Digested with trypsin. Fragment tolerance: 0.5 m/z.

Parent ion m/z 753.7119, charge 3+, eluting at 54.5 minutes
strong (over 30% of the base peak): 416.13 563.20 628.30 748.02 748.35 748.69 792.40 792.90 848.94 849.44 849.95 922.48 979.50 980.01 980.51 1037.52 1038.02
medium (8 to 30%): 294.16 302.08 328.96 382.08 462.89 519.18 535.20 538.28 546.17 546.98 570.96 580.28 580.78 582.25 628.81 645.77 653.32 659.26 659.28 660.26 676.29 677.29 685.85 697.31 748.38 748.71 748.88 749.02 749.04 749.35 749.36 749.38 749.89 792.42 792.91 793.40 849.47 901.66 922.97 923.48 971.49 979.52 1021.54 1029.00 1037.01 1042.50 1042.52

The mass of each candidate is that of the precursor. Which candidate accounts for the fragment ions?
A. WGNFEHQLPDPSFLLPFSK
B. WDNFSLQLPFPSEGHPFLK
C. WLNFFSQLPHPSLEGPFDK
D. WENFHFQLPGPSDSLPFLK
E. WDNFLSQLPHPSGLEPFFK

Final answer: E, WDNFLSQLPHPSGLEPFFK. Match counts for b and y ions: 1 for A, 10 for B, 6 for C, 3 for D and 16 for E.

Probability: 0.99
Fragment annotation: 294.16 = y(2)+, 538.28 = y(4)+, 462.89 = y(8)++, 1021.54 = y(9)+, 628.30 = y(11)++, 748.69 = y(13)++, 792.40 = y(14)++, 848.94 = y(15)++, 922.48 = y(16)++, 980.01 = y(17)++, 1037.52 = y(18)++, 302.08 = b(2)+, 416.13 = b(3)+, 563.20 = b(4)+, 676.29 = b(5)+, 546.17 = b(4)-NH3+, 659.26 = b(5)-NH3+ or b(11)-H2O++, 748.02 = precursor-H2O+++